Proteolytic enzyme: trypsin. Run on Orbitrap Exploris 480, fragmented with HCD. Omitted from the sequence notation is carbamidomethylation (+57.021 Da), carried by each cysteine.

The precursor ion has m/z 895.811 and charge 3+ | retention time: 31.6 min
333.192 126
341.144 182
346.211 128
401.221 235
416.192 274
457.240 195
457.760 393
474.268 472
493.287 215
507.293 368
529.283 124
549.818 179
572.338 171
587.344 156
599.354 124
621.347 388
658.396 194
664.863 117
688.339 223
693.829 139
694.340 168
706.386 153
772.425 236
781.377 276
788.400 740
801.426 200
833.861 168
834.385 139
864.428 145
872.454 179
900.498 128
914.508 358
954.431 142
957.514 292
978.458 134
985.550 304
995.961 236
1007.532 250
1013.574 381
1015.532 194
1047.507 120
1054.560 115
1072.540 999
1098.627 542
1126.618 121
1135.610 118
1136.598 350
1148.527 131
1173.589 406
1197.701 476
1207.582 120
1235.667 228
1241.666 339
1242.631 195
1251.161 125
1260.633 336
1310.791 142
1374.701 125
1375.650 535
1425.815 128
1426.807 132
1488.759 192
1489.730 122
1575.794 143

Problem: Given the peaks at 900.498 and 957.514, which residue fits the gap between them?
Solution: They sit 57.016 apart, and that matches glycine (G) (residue mass 57.021).

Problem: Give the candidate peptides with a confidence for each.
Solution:
#1 ALPGAPHEVLLVLDSTN(deam)GQNAIQQAK (confidence 99%)

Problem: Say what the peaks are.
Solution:
y(3)+: 346.21
y(4)+: 474.27
y(5)+: 587.34
y(6)+: 658.40
y(7)+: 772.43
y(8)+: 900.50
y(9)+: 957.51
y(10)+: 1072.54
y(11)+: 1173.59
y(12)+: 1260.63
y(13)+: 1375.65
y(13)++: 688.34
y(24)++: 1251.16
b(6)+: 507.29
b(9)+: 872.45
b(10)+: 985.55
b(10)++: 493.29
b(11)+: 1098.63
b(11)++: 549.82
b(12)+: 1197.70
b(12)++: 599.35
b(13)+: 1310.79
b(14)+: 1425.82
y(4)-NH3+: 457.24
y(12)-H2O+: 1242.63
b(14)+ isotope: 1426.81

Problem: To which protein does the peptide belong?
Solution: Signal recognition particle receptor FtsY (ftsY, A0AAE6KUV8), residues 434 to 459.

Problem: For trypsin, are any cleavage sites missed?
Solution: Count: 0.

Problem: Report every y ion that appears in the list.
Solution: y3, y4, y5, y6, y7, y8, y9, y10, y11, y12, y13 and y24.